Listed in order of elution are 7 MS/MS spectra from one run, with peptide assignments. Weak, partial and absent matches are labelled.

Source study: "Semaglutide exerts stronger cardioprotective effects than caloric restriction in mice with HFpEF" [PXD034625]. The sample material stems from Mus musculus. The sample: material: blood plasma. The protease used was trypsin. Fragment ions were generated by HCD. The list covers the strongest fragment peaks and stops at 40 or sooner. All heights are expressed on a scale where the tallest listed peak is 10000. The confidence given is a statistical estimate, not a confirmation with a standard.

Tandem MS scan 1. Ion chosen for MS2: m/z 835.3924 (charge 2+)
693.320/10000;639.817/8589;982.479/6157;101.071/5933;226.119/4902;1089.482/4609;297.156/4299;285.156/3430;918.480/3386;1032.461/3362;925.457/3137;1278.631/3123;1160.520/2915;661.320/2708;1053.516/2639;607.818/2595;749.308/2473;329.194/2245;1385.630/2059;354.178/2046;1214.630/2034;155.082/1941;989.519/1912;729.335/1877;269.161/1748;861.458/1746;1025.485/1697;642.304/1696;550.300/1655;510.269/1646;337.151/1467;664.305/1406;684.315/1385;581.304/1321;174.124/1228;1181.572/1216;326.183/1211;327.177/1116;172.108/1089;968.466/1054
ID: VGQPGAAGPVSPM(diox)C(cam)PGR (low)
Assignments:
- 101.071: Q immonium
- 226.119: PGA internal
- 285.156: b3
- 297.156: PGAA internal
- 329.194: y3
- 354.178: QPGA internal
- 510.269: b6
- 581.304: b7
- 684.315: y14-H2O^2+
- 693.320: y14^2+
- 749.308: y6
- 1032.461: y9
- 1089.482: y10
- 1160.520: y11
- 1181.572: b13
- 1385.630: y14

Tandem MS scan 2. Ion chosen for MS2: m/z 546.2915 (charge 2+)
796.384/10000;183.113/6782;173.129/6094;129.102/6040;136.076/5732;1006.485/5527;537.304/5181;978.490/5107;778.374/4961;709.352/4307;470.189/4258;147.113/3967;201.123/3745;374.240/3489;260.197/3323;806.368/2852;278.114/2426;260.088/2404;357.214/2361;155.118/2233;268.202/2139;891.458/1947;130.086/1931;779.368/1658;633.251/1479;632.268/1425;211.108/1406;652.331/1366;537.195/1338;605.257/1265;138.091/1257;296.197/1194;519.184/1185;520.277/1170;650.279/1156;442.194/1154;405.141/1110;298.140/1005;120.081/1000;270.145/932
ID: LSIS(-h2o)GDYNLK (high)
Assignments:
- 129.102: y1-H2O
- 130.086: y1-NH3
- 136.076: Y immonium
- 147.113: y1
- 173.129: a2
- 183.113: b2-H2O
- 201.123: b2
- 260.197: y2
- 270.145: SIS(-h2o) internal
- 278.114: YN internal
- 296.197: b3-H2O
- 357.214: y3-NH3
- 374.240: y3
- 405.141: S(-h2o)GDY internal
- 520.277: y4-NH3
- 537.304: y4
- 652.331: y5
- 709.352: y6
- 778.374: y7
- 891.458: y8
- 978.490: y9

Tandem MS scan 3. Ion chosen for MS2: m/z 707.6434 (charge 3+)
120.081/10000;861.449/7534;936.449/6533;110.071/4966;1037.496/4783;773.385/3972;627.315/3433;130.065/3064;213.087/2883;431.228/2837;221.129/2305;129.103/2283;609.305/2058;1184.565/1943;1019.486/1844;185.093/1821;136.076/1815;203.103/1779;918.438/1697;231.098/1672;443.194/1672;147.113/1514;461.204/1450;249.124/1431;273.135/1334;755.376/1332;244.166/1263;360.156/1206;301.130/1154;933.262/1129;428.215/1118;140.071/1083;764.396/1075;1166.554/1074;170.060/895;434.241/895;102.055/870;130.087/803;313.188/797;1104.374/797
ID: HYYESEALTIPSKDWTK plus an iron(III) ion in place of three protons (+52.911 Da), site not determined (low)
Assignments:
- 102.055: E immonium
- 110.071: H immonium
- 129.103: y1-H2O
- 130.087: y1-NH3
- 136.076: Y immonium
- 147.113: y1
- 273.135: a2
- 301.130: b2
- 313.188: PSK internal
- 428.215: PSKD internal
- 431.228: y7^2+
- 434.241: y3
- 764.396: y6
- 861.449: y7
- 933.262: b7

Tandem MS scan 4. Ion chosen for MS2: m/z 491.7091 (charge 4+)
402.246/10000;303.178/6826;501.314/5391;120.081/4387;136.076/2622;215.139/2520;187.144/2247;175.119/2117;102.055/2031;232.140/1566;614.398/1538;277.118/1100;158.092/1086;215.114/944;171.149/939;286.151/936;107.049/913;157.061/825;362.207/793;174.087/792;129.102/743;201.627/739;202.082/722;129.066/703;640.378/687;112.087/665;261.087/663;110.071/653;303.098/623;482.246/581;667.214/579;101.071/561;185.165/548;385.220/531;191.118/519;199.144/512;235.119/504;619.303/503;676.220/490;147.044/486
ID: NSYPHFYDGSEIVVAGR with an iron(III) ion in place of three protons (+52.911 Da); the site is not settled (low)
Assignments:
- 101.071: AG-CO internal
- 102.055: E immonium
- 110.071: H immonium
- 112.087: R-NH3 immonium
- 120.081: F immonium
- 129.066: AG internal
- 136.076: Y immonium
- 158.092: y1-NH3
- 171.149: VV-CO internal
- 174.087: a2
- 175.119: y1
- 199.144: VV internal
- 201.627: y4^2+
- 202.082: b2
- 215.114: y2-NH3
- 232.140: y2
- 235.119: PH internal
- 286.151: y3-NH3
- 303.178: y3
- 385.220: y4-NH3
- 402.246: y4
- 501.314: y5
- 614.398: y6

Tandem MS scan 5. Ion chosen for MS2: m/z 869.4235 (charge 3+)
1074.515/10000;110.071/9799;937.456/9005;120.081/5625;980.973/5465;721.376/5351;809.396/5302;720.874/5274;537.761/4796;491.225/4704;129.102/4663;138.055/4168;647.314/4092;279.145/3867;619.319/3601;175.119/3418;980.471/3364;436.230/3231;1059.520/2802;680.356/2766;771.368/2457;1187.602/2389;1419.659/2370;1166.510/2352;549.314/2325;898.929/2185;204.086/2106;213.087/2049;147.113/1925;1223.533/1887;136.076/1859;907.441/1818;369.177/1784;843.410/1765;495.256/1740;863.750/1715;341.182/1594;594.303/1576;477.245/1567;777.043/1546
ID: QKPDGVFQEDGPVIHQEMIGGFR plus a sodium ion in place of a proton (+21.982 Da), site not determined (high)
Assignments:
- 110.071: H immonium
- 120.081: b2-H2O^2+
- 175.119: y1
- 369.177: DGPV internal
- 436.230: y4
- 491.225: b4
- 537.761: y9^2+
- 549.314: y5
- 594.303: y10^2+
- 619.319: a6
- 647.314: b6
- 680.356: y6
- 720.874: y13^2+
- 721.376: y13^2+ isotope
- 809.396: y7
- 863.750: prec-NH3^3+
- 937.456: y8
- 980.471: y17^2+
- 980.973: y17^2+ isotope
- 1074.515: y9
- 1166.510: b10
- 1187.602: y10
- 1223.533: b11
- 1419.659: b13

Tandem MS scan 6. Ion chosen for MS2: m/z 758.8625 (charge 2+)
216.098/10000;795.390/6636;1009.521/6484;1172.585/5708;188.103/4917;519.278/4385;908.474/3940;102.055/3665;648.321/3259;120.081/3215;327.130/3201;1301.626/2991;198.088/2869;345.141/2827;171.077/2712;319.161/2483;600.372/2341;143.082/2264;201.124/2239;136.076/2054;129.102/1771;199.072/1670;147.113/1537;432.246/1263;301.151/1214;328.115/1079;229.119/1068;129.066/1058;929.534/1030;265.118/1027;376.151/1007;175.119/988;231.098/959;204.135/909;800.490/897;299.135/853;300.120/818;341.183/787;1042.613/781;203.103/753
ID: NTEYTLFESIS(fo)GK (high)
Assignments:
- 102.055: E immonium
- 120.081: F immonium
- 129.102: y1-H2O
- 136.076: Y immonium
- 147.113: y1
- 188.103: a2
- 198.088: b2-H2O
- 199.072: b2-NH3
- 201.124: SI internal
- 203.103: TE-CO internal
- 204.135: y2
- 216.098: b2
- 229.119: IS(fo) internal
- 231.098: TE internal
- 265.118: YT internal
- 301.151: y3-H2O
- 319.161: y3
- 327.130: b3-H2O
- 328.115: b3-NH3
- 345.141: b3
- 432.246: y4
- 519.278: y5
- 648.321: y6
- 795.390: y7
- 908.474: y8
- 1009.521: y9
- 1172.585: y10
- 1301.626: y11

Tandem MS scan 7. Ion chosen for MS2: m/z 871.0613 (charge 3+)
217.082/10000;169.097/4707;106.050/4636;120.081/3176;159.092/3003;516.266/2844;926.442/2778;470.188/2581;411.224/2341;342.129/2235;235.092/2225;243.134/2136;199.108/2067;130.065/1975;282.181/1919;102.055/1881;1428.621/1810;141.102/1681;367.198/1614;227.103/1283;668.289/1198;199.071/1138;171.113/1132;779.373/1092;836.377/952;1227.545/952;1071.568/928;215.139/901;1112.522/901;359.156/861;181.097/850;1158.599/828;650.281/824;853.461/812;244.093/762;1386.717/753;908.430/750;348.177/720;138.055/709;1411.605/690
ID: FTD(-h2o)KFTGFWDSNPEDQPTPAIES (very low) / FT(-h2o)DKFTGFWDSNPEDQPTPAIES (very low) / FTDKFT(-h2o)GFWDSNPEDQPTPAIES (very low)
These differ only in where the modification sits.
Assignments for the leading candidate:
- 102.055: E immonium
- 106.050: y1
- 120.081: F immonium
- 141.102: PA-CO internal
- 159.092: W immonium
- 169.097: PA internal
- 171.113: PT-CO internal
- 181.097: PT-H2O internal
- 199.071: TD(-h2o) internal
- 199.108: PT internal
- 215.139: IE-CO internal
- 217.082: y2-H2O
- 227.103: PE internal
- 235.092: y2
- 243.134: IE internal
- 244.093: DQ internal
- 282.181: PAI internal
- 342.129: PED internal
- 348.177: y3
- 367.198: PTPA internal
- 411.224: PAIE internal
- 470.188: PEDQ internal
- 516.266: y5
- 668.289: PEDQPT internal
- 779.373: b7
- 908.430: b8-H2O
- 926.442: b8
- 1112.522: b9
- 1227.545: b10
- 1411.605: b12-NH3
- 1428.621: b12